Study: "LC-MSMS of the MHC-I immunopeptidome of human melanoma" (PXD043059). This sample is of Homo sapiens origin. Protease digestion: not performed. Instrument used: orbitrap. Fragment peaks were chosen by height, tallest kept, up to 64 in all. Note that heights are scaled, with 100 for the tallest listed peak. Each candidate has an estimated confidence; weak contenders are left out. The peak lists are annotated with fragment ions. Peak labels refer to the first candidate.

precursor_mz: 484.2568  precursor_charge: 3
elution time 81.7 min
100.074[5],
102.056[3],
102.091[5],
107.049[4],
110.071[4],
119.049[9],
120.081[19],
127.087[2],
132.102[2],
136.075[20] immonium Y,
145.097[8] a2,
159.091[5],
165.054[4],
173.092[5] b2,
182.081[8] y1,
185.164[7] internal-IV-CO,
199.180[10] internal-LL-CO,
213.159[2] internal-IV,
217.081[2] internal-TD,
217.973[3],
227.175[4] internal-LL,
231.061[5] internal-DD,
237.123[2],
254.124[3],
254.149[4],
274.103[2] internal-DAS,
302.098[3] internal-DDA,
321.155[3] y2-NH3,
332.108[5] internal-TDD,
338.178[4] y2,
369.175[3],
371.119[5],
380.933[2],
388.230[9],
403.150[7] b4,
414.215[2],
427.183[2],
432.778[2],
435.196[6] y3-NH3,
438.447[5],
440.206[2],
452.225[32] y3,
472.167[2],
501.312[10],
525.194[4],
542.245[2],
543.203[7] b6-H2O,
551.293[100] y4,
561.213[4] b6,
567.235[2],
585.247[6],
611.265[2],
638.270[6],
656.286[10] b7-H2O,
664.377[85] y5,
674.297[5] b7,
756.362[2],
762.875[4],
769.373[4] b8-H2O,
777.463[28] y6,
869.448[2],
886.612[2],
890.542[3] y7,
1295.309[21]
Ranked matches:
  ATDDASLLIVNRY (0.99)
PTMs: none
Precursor mass error: +1.5 ppm
Matched intensity: 69%
Backbone bonds with an ion: 9 of 12
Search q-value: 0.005
Source protein: E3 ubiquitin-protein ligase BRE1A (RNF20, Q5VTR2)
Residues: 84-96
Taxon: Homo sapiens
Measured neutral mass: 1449.749 Da
Order not fixed by the main ion series: A1-T2, A5-S6